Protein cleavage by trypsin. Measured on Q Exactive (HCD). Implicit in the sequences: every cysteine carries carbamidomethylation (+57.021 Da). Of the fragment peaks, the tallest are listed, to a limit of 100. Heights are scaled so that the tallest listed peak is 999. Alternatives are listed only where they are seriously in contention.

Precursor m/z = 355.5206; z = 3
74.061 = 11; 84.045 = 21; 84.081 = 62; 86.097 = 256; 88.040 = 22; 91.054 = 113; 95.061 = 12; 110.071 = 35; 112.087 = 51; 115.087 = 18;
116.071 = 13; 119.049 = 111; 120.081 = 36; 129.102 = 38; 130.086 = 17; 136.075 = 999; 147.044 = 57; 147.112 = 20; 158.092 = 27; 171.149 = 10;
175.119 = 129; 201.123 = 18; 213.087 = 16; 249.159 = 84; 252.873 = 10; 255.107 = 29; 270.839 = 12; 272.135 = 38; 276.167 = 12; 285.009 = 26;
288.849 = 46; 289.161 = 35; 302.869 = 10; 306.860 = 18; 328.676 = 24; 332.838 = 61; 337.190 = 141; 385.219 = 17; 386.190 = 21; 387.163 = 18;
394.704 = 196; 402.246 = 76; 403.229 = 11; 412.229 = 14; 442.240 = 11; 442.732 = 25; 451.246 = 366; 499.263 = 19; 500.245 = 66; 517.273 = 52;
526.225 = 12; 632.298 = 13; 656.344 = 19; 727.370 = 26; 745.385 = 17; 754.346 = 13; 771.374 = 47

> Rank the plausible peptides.
1. YLDRDLNR | 99%

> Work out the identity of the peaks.
- 136.08: imm. Y
- 451.25: y7²⁺
- 86.10: imm. L/I
- 394.70: y6²⁺
- 337.19: y5²⁺
- 175.12: y1
- 249.16: a2
- 402.25: y3
- 500.25: y4-NH3
- 517.27: y4
- 112.09: imm. R-NH3
- 771.37: y6-NH3
- 272.14: y2-NH3
- 289.16: y2
- 158.09: y1-NH3
- 442.73: y7-NH3²⁺
- 328.68: y5-NH3²⁺
- 88.04: imm. D
- 386.19: y6-NH3²⁺
- 656.34: y5-NH3
- 499.26: y4-H2O
- 387.16: int. DRD
- 385.22: y3-NH3
- 442.24: y7-H2O²⁺

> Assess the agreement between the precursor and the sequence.
The calculated value is m/z 355.5210, and the resulting error is -1.0 ppm.